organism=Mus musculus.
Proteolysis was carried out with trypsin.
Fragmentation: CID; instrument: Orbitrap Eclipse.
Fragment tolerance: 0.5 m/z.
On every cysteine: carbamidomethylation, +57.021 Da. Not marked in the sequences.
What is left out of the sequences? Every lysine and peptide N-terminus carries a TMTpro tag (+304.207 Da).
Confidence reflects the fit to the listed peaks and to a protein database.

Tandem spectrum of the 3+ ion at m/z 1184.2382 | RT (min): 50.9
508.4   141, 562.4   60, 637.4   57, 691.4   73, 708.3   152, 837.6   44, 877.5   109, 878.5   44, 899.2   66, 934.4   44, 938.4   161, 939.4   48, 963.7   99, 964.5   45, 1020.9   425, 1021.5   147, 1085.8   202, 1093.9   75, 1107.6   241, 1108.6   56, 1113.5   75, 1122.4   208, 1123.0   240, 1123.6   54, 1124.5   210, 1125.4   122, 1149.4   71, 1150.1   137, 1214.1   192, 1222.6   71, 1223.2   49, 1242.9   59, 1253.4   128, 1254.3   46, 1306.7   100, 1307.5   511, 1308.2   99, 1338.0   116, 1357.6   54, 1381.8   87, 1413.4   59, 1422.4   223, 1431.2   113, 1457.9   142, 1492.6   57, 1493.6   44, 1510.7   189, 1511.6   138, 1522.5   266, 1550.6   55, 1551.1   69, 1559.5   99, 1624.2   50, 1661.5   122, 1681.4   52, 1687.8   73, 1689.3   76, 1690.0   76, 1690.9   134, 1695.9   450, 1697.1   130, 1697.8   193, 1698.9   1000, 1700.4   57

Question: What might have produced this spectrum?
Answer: EQEGETEAEGKEDEQEGETEAEGK (confidence 0.99)

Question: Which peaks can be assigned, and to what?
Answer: 508.4: y2, 562.4: b2, 637.4: y3, 708.3: y4, 837.6: y5, 877.5: b5, 878.5: b5 isotope, 899.2: b11++, 938.4: y6, 939.4: y6 isotope, 963.7: b12++, 1020.9: b13++, 1085.8: b14++ or y14-NH3++, 1093.9: y14++, 1107.6: b7 or y8-NH3, 1113.5: y15-H2O++, 1123.0: y15++, 1124.5: y8, 1125.4: y8 isotope, 1149.4: b15++, 1214.1: b16++, 1222.6: y17++, 1242.9: b17++, 1253.4: y9, 1254.3: y9 isotope, 1307.5: b9, 1338.0: y19++, 1357.6: b19++, 1381.8: y10, 1422.4: b20++ or y21-NH3++, 1457.9: b21++, 1492.6: y11-H2O, 1510.7: y11, 1511.6: y11 isotope, 1522.5: b22++, 1559.5: y23++

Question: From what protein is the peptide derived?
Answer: Sodium/potassium/calcium exchanger 1 (Slc24a1, Q91WD8), residues 763 to 786.

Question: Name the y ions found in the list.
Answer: y2, y3, y4, y5, y6, y8, y9, y10, y11, y14, y15, y17, y19 and y23.

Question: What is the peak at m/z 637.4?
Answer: The peak at m/z 637.4 comes from y3, that is, the last 3 residues (EGK), charge 1+.